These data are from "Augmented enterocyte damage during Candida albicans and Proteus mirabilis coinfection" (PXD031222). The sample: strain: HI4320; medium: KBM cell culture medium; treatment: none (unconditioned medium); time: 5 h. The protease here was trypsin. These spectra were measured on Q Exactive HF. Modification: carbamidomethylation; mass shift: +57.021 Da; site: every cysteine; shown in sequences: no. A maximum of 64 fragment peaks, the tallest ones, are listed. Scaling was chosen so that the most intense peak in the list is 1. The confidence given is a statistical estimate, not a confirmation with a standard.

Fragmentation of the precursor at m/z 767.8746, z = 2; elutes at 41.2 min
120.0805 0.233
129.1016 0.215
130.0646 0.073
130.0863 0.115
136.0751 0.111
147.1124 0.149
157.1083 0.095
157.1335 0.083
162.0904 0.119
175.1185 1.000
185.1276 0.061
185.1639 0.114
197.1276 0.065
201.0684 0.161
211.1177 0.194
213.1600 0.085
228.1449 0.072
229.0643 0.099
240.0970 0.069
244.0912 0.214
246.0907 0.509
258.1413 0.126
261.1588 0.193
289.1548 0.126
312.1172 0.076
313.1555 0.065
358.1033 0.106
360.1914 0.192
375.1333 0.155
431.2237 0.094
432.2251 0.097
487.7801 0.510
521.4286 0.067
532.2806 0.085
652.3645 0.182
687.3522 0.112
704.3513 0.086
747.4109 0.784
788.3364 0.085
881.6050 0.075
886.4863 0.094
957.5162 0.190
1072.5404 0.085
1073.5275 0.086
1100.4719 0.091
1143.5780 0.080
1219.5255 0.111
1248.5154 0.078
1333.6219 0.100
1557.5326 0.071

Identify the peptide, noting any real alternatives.
- MNEADARPTNFIR, high

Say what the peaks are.
175.12 = y1 | 747.41 = y6 | 487.78 = y8^2 | 246.09 = b2 | 120.08 = imm. F | 244.09 = int(NE) | 261.16 = int(FI) | 375.13 = b3 | 358.10 = b3-NH3 | 229.06 = b2-NH3 | 157.11 = y1-H2O | 886.49 = y7-NH3 | 1100.47 = b10 | 788.34 = b7 | 228.14 = int(AR)

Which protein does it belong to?
Glutamine--tRNA ligase (glnS, B4EV71, Proteus mirabilis), residues 1 to 13.

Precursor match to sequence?
That is an error of -0.8 ppm, since the calculated m/z is 767.8752.

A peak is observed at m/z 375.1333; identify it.
Ion: b3. m/z: 375.1333. Corresponds to the first 3 residues (MNE), charge 1+.

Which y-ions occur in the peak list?
y1, y6 and y8.